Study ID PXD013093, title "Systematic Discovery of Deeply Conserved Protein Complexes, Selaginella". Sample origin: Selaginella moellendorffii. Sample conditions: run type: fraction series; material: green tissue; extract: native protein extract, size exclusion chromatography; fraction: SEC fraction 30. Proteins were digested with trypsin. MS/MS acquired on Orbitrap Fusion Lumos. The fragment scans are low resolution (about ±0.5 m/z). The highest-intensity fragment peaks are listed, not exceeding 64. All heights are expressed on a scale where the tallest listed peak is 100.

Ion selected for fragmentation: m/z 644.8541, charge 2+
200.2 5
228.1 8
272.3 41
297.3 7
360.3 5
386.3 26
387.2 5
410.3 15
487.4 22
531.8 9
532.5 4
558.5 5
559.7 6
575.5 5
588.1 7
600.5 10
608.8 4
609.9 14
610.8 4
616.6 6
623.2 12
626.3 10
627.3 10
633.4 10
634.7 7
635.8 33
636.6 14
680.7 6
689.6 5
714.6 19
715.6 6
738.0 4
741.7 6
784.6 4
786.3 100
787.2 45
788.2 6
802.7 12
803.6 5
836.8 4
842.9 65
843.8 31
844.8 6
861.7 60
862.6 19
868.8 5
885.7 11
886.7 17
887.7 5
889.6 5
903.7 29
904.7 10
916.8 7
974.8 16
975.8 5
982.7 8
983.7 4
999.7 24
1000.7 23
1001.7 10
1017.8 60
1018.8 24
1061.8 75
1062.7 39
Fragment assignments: 272.3 [y(2)] | 386.3 [y(3)] | 487.4 [y(4)] | 600.5 [y(5)] | 714.6 [y(6)] | 861.7 [y(7)] | 974.8 [y(8)] | 1061.8 [y(9)] | 588.1 [y(10)++] | 575.5 [b(5)] | 689.6 [b(6)] | 802.7 [b(7)] | 903.7 [b(8)] | 1017.8 [b(9)] | 297.3 [b(3)-H2O] | 410.3 [b(4)-H2O] | 558.5 [b(5)-NH3] | 784.6 [b(7)-H2O] | 885.7 [b(8)-H2O] | 886.7 [b(8)-NH3] | 999.7 [b(9)-H2O] | 635.8 [parent-H2O++] | 387.2 [y(3) M+1] | 715.6 [y(6) M+1] | 803.6 [b(7) M+1] | 862.6 [y(7) M+1] | 887.7 [b(8)-NH3 M+1] | 904.7 [b(8) M+1] | 975.8 [y(8) M+1] | 1018.8 [b(9) M+1] | 1062.7 [y(9) M+1]
Rank 1: NISIFNLTNPR (99%)
Mods: none; Theoretical neutral mass: 1287.6935 Da; Bond coverage: 9 of 10; Observed mass: 1287.694 Da; Order taken from the database: P10-R11